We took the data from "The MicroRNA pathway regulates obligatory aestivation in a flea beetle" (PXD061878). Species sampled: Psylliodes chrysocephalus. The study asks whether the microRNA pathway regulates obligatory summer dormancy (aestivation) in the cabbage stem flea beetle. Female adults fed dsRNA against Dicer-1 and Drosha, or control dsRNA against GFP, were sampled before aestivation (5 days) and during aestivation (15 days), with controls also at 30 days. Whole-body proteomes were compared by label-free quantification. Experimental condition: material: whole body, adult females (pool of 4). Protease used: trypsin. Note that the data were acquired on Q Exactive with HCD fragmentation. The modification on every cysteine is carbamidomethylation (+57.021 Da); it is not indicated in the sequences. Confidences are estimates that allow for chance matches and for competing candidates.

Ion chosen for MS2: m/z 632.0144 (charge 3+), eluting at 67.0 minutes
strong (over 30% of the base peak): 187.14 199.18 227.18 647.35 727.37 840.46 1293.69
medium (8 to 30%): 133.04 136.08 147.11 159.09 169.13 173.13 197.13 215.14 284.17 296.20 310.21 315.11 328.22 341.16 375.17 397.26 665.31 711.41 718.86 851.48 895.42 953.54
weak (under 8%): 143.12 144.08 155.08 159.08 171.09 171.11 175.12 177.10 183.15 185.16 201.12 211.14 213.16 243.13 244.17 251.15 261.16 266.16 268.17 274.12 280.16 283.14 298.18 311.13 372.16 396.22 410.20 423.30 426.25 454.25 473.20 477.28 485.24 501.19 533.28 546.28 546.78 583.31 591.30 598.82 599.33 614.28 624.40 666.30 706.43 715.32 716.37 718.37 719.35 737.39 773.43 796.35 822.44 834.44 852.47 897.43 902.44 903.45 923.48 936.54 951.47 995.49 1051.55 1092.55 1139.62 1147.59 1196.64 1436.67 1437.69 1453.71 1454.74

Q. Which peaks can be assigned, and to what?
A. 147.11: y1 +K, 284.17: y2 +H, 397.26: y3 +L, 711.41: y6 +SNI, 840.46: y7 +E, 953.54: y8 +I, 477.28: y8(2+), 1139.62: y9 +W, 1196.64: y10 +G, 598.82: y10(2+), 1293.69: y11 +P, 647.35: y11(2+), 727.37: y12(2+) +C, 834.44: y14(2+) +TI, 227.18: b2 +LI, 328.22: b3 +T, 266.16: y2-H2O, 822.44: y7-H2O, 718.37: y12-H2O(2+), 718.86: y12-NH3(2+), 310.21: b3-H2O, 423.30: b4-H2O, 923.48: b8-H2O, 199.18: a2, 155.08: int(PG), 187.14: int(IT-CO), 197.13: int(IT-H2O), 215.14: int(IT), 243.13: int(IE), 251.15: int(LH), 274.12: int(IC), 315.11: int(CPG), 341.16: int(PGW), 375.17: int(TIC), 454.25: int(PGWI), 501.19: int(CPGW), 133.04: C(cam) immonium, 159.09: W immonium

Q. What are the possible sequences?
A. LITICPGWIESNILHK
How sure: almost certain

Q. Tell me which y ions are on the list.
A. y1, y2, y3, y6, y7, y8, y9, y10, y11, y12 and y14.

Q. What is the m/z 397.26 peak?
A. Ion y3 is the peak at m/z 397.26: the last 3 residues (LHK), charge 1+.

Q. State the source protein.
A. Alcohol dehydrogenase (PSYICH_LOCUS13009, A0A9P0GIU0), residues 180 to 195.

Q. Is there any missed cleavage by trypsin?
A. Count: 0.